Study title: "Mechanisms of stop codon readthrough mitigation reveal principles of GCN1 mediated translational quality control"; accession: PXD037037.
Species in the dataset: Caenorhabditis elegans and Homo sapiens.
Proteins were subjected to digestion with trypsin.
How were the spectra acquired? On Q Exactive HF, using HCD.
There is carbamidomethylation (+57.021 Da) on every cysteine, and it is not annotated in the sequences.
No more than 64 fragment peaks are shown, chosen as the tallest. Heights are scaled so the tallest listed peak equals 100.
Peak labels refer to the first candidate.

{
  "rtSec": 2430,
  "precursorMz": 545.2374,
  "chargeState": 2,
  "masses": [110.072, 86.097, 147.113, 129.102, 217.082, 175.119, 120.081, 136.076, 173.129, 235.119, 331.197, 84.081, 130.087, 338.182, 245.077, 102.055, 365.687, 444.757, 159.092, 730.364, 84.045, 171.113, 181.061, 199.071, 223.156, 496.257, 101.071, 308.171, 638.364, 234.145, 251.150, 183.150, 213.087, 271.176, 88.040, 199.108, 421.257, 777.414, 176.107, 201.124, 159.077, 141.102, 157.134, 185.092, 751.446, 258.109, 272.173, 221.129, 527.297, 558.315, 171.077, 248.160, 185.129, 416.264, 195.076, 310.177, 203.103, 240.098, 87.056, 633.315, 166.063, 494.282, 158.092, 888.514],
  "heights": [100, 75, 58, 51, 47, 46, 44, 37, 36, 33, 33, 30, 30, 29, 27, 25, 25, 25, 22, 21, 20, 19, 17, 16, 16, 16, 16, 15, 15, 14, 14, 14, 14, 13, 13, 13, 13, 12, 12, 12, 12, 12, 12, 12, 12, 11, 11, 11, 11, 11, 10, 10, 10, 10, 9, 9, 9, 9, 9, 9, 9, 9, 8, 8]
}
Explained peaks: 147.11 = y1 +K | 310.18 = y2 +Y | 496.26 = y3 +W | 633.32 = y4 +H | 730.36 = y5 +P | 365.69 = y5²⁺ | 245.08 = b2 +DE | 129.10 = y1-H2O | 130.09 = y1-NH3 | 88.04 = a1 | 217.08 = a2 | 84.05 = immonium E-H2O | 84.08 = immonium K-NH3 | 102.06 = immonium E | 110.07 = immonium H | 136.08 = immonium Y | 159.09 = immonium W
Proposed peptides:
- DEDPHWYK | 0.99
Mods: none; Molecular formula: C50H64N12O16; Calculated monoisotopic mass: 1088.4563 Da; Explained intensity: 41%; Backbone bonds with an ion: 6 of 7; Source protein: Sex muscle abnormal protein 5 (sem-5, P29355); Species: Caenorhabditis elegans; Observed mass: 1088.460 Da; Stretches of unproven order: D1-E2